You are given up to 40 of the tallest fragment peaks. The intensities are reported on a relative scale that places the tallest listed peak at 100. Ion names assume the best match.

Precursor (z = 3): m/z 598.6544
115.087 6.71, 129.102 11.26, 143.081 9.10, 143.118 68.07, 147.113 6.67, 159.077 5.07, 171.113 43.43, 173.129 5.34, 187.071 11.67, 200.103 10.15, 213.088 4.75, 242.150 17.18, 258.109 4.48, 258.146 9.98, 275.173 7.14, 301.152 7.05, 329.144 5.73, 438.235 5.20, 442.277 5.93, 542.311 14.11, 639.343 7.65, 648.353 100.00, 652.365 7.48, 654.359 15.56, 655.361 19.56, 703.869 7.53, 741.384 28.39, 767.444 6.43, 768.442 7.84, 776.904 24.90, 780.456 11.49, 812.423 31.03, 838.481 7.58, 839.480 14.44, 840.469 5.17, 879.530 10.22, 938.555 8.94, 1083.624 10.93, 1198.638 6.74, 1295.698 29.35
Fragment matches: 147.113 -> y1 +K | 275.173 -> y3 +GA | 438.235 -> y4 +Y | 652.365 -> y6 +TL | 780.456 -> y7 +K | 879.530 -> y8 +V | 1083.624 -> y10 +GF | 542.311 -> y10 2+ | 1198.638 -> y11 +D | 1295.698 -> y12 +P | 648.353 -> y12 2+ | 741.384 -> y14 2+ +GE | 776.904 -> y15 2+ +A | 812.423 -> y16 2+ +A | 171.113 -> b2 +AV | 242.150 -> b3 +A | 129.102 -> y1-H2O | 258.146 -> y3-NH3 | 639.343 -> y12-H2O 2+ | 703.869 -> y13-H2O 2+ | 143.118 -> a2 | 115.087 -> AA-CO internal | 143.081 -> AA internal | 159.077 -> GE-CO internal | 187.071 -> GE internal | 200.103 -> AAG internal | 213.088 -> PD internal | 258.109 -> AGE internal | 329.144 -> AAGE internal
First choice: AVAAGEPDGFVKTLYGAK, probability 0.99
Formula: C82H128N20O25 | Calculated monoisotopic mass: 1792.9359 Da | Intensity explained: 83% | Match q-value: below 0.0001 | Source protein: Dihydrolipoyl dehydrogenase (Amuc_1689, B2UM63) | Position in protein: 383-400 | Protein's organism: Akkermansia muciniphila | Order not shown by the fragments: A1-V2, G5-E6, G9-F10, T13-L14, G16-A17

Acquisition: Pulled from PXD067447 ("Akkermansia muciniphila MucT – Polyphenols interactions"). Organism of origin: Akkermansia muciniphila ATCC BAA-835. The sample: strain: MucT (ATCC BAA-835); material: cells; medium: basal medium; treatment: vehicle control; time: 12 h. The sample was digested using trypsin. The instrument was Orbitrap Exploris 480, and the fragmentation method was HCD.